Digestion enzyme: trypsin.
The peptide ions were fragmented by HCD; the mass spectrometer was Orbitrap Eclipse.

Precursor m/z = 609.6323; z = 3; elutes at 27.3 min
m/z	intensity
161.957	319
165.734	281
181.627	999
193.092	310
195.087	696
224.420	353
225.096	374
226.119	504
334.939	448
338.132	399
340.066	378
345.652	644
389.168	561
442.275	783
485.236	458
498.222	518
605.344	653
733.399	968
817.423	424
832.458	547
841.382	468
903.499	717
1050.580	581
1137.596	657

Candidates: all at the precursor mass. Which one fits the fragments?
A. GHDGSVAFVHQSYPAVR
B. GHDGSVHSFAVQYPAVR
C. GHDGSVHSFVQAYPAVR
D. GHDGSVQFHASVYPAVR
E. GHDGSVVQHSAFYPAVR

B - GHDGSVHSFAVQYPAVR. Counting the matched b and y ions gives 3 for A, 11 for B, 8 for C, 3 for D and 3 for E.

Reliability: 0.99
Interpreted peaks: 442.275 y4+, 605.344 y5+, 733.399 y6+, 832.458 y7+, 903.499 y8+, 1050.580 y9+, 1137.596 y10+, 195.087 b2+, 345.652 b7++, 389.168 b8++, 498.222 b10++, 225.096 int. HS